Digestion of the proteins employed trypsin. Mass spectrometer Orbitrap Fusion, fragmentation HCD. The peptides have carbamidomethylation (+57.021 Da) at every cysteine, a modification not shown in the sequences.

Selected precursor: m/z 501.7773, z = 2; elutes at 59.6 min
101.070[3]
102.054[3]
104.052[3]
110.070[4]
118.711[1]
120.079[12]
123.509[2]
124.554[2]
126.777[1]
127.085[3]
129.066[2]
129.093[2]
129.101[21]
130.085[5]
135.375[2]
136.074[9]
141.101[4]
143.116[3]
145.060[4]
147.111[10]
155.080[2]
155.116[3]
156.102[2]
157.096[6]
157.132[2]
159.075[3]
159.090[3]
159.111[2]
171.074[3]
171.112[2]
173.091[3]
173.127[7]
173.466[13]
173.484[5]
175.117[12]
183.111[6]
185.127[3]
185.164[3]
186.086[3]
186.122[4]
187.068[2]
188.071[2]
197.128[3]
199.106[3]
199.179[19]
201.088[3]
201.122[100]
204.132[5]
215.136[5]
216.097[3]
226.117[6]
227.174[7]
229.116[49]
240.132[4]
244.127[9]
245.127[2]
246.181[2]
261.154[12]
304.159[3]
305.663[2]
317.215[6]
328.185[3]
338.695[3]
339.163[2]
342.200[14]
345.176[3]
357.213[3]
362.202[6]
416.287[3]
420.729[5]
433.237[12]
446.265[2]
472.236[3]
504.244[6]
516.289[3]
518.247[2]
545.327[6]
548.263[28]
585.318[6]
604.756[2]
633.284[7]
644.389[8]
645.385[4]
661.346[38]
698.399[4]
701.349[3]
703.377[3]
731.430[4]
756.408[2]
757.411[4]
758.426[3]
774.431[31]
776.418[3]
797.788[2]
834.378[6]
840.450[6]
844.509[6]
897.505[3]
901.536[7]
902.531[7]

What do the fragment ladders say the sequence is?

The precursor ion at m/z 501.7773 carries charge 2+, so its neutral mass is 1001.540 Da.

y series (read from the C-terminus; start 19.018, water plus a proton):
y1 147.111: +128.093 = K
y2 261.154: +114.043 = N
y3 362.202: +101.048 = T
y4 433.237: +71.035 = A
y5 548.263: +115.026 = D
y6 661.346: +113.083 = L/I
y7 774.431: +113.085 = L/I
Taking the last y ion from MH+ leaves 228.12 = a gap (could be D + L/I, or E + V, in either order)

b ladder as read from the N-terminus, with a proton (1.007) as the base:
b2 229.116: +228.109 = a gap (could be D + L/I, or E + V, or M + P, in either order)
b3 342.200: +113.084 = L/I

These steps get as far as {228.109}LLDATNK, leaving the gaps open. L = Leu or Ile.

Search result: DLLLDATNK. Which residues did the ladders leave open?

The gap of 228.109 is DL, calculated 228.111.
Its calculated mass is 1001.539 Da, and the precursor gives 1001.540.

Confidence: 99%
Annotation: 129.101 y1-H2O+ | 130.085 y1-NH3+ | 147.111 y1+ | 155.080 internal AT-H2O | 159.075 internal DA-CO | 173.091 internal AT | 187.068 internal DA | 199.179 internal LL-CO | 201.122 a2+ | 216.097 internal TN | 227.174 internal LL | 229.116 b2+ | 244.127 y2-NH3+ | 245.127 y2-NH3+ 13C | 261.154 y2+ | 342.200 b3+ | 345.176 y3-NH3+ | 362.202 y3+ | 433.237 y4+ | 548.263 y5+ | 661.346 y6+ | 757.411 y7-NH3+ | 774.431 y7+